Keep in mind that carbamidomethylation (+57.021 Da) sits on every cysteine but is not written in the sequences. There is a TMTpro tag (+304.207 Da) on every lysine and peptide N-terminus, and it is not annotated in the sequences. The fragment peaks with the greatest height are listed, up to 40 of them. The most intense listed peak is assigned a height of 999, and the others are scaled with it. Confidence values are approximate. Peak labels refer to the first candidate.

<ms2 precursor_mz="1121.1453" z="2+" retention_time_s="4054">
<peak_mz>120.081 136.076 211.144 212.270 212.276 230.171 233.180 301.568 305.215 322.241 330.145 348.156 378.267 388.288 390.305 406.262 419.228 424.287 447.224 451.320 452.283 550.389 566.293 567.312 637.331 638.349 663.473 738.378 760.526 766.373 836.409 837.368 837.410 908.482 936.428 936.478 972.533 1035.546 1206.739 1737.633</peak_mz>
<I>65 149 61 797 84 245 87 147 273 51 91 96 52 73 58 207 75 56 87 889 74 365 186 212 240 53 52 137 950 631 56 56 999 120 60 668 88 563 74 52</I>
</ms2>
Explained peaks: 451.320 [y1+ +K], 550.389 [y2+ +V], 663.473 [y3+ +I], 760.526 [y4+ +P], 1206.739 [y8+], 406.262 [b1+ +T], 566.293 [b2+ +C], 637.331 [b3+ +A], 766.373 [b4+ +E], 837.410 [b5+ +A], 936.478 [b6+ +V], 1035.546 [b7+ +V], 378.267 [a1+], 738.378 [a4+], 908.482 [a6+], 211.144 [int. PI], 330.145 [int. PSY-H2O], 348.156 [int. PSY], 447.224 [int. VPSY], 136.076 [imm Y], 305.215 [intact tag]
Match: TCAEAVVPSYVPIVK
Confidence in the match: 0.99
Elemental formula: C90[13C]14H171N19[15N]4O28S
Calculated monoisotopic mass: 2240.2736 Da
Error: +1.1 ppm
Share of listed intensity explained: 74%
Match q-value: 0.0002
Source protein: Oxygen-dependent coproporphyrinogen-III oxidase, mitochondrial (Cpox, Q3B7D0)
Residues: 345-359
Taxon: Rattus norvegicus
Order taken from the database: P8-V11

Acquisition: Derived from Rattus norvegicus. The sample: material: whole brain. The digesting enzyme was trypsin. Instrument: Orbitrap Fusion; fragmentation: HCD.